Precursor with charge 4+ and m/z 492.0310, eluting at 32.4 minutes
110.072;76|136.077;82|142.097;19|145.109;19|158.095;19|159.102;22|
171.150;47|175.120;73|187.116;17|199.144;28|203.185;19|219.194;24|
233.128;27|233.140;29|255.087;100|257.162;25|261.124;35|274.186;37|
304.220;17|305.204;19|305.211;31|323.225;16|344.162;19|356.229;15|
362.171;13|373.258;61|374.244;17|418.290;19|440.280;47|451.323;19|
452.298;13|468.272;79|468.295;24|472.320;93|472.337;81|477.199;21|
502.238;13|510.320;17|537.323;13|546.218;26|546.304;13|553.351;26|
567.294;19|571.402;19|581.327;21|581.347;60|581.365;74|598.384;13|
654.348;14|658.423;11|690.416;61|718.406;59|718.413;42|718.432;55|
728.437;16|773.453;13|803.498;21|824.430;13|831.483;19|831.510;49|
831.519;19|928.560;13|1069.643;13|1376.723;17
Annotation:
175.120: y1 +R
274.186: y2 +V
373.258: y3 +V
472.320: y4 +V
571.402: y5 +V
658.423: y6 +S
773.453: y7 +D
468.272: b1 +[iTRAQ8plex]-Y
581.365: b2 +L
718.413: b3 +H
831.510: b4 +I
928.560: b5 +P
546.304: b6++ +Y
654.348: b8++ +TD
158.095: y1-NH3
257.162: y2-NH3
356.229: y3-NH3
537.323: b6-H2O++
1376.723: b9-H2O
440.280: a1
553.351: a2
690.416: a3
803.498: a4
171.150: internal VV-CO
199.144: internal VV
233.128: internal PY-CO
261.124: internal PY
344.162: internal PYT-H2O
362.171: internal PYT
477.199: internal PYTD
110.072: Imm-H
136.077: Imm-Y
305.211: cleaved tag
Best hit: [iTRAQ8plex]-YLHIPYTDSVVVVR (high, 99%)
Chemical formula: C85[13C]7H145N22[15N]O24
Calculated monoisotopic mass: 1964.1038 Da
Mass error: -4.5 ppm
Bond coverage: 13 of 13
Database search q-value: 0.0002

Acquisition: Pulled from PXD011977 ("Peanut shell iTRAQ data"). The sample originates from Arachis hypogaea. Experimental condition: run type: fraction series; material: shell; extract: high-pH reversed-phase peptide fraction; itraq channels: mixed treatment conditions. Proteins were subjected to digestion with trypsin. Data acquired on TripleTOF 5600.